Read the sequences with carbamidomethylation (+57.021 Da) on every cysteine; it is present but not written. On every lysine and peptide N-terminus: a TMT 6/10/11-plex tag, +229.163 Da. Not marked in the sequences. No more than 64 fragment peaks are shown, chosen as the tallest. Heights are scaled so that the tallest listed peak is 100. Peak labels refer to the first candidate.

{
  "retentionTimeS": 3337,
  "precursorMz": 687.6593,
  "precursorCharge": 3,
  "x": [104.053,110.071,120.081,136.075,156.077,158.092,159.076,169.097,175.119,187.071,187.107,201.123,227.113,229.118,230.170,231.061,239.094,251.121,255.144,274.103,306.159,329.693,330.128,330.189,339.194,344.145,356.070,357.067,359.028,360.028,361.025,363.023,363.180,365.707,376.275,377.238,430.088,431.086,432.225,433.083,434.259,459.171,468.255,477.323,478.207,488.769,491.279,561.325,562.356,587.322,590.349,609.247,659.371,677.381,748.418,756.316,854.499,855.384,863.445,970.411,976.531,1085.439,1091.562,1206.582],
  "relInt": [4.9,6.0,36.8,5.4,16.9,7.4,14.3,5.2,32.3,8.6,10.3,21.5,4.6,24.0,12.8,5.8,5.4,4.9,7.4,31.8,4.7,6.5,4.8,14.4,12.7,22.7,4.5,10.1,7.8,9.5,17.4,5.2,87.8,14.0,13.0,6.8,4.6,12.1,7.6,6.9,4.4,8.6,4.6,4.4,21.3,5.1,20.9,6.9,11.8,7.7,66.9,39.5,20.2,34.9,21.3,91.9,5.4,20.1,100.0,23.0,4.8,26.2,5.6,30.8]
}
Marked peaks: y1 +R at 175.119, y2 +M at 306.159, y3 +G at 363.180, y4 +D at 478.207, y5 +M at 609.247, y6 +F at 756.316, y7 +V at 855.384, y8 +D at 970.411, y9 +D at 1085.439, b1 +F at 377.238, b2 +G at 434.259, b3 +G at 491.279, b4 +V at 590.349, b5 +S at 677.381, b6 +A at 748.418, b7 +D at 863.445, b8 +L at 976.531, b9 +D at 1091.562, b10 +D at 1206.582, y1-NH3 at 158.092, b5-H2O at 659.371, a4 at 562.356, internal SA at 159.076, internal VS-H2O at 169.097, internal AD at 187.071, internal VS at 187.107, internal DL-CO at 201.123, internal DL at 229.118, internal DD at 231.061, internal SAD at 274.103, internal DDV at 330.128, internal DLD at 344.145, internal DLDD at 459.171, M immonium at 104.053, F immonium at 120.081, cleaved tag at 230.170
Assignment: FGGVSADLDDVFMDGMR
Conf.: near certain, 99%
Other contenders: nothing close
Theoretical neutral mass: 2059.9546 Da; Precursor error: +0.7 ppm; Bonds covered: 16 of 16; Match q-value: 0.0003; Protein: NADH-quinone oxidoreductase subunit D (nuoD, A0ABX6NP24); Position in protein: 193-209; Species: Oceanidesulfovibrio marinus; Neutral mass: 2059.956 Da; Residues whose order the peaks leave open: none

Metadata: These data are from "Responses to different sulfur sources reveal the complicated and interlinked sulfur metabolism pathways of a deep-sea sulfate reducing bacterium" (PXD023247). Species of origin: Oceanidesulfovibrio marinus. The sample: run type: fraction series; strain: CS1; material: cells. Peptides were generated by digestion with trypsin. The mass spectrometer used was Q Exactive Plus, with HCD as the fragmentation method.